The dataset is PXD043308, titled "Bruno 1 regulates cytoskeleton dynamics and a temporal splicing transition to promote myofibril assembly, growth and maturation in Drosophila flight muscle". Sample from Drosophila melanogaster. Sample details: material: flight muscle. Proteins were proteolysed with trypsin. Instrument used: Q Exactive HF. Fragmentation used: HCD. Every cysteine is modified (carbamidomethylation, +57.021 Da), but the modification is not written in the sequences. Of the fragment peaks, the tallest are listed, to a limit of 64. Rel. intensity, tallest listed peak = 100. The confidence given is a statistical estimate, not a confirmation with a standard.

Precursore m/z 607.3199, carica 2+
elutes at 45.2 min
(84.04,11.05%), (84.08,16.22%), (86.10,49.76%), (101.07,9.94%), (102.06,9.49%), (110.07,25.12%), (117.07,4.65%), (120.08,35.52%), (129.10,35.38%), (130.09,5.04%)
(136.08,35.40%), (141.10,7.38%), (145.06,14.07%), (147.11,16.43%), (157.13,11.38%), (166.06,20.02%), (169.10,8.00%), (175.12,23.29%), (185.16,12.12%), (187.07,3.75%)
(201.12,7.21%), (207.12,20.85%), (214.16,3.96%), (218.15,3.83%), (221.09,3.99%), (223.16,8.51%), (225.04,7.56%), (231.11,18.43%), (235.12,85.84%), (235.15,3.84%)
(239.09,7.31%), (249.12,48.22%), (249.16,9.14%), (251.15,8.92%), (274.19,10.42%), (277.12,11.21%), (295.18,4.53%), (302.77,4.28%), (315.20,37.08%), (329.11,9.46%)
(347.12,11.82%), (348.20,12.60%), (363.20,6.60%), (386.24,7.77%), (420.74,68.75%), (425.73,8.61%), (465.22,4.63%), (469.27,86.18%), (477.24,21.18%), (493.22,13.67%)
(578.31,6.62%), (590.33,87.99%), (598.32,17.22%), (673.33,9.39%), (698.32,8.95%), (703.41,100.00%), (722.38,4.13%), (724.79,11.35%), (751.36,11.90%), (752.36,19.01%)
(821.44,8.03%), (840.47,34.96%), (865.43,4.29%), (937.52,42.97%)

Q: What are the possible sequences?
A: EFPHILNSTR
Posterior probability: 99%

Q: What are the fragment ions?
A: y1 = 175.12; y3 = 363.20; y4 = 477.24; y5 = 590.33; y6 = 703.41; y7 = 840.47; y7(2+) = 420.74; y8 = 937.52; y8(2+) = 469.27; b2 = 277.12; b4-18 = 493.22; a1 = 102.06; a2 = 249.12; parent-18(2+) = 598.32; internal PH-28 = 207.12; internal HI-28 = 223.16; internal PH = 235.12; internal HI = 251.15; internal PHI = 348.20; immonium E-18 = 84.04; immonium L/I = 86.10; immonium H = 110.07; immonium F = 120.08

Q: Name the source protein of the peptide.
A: (S)-3-amino-2-methylpropionate transaminase (Gabat, Q8MYV0), residues 412 to 421.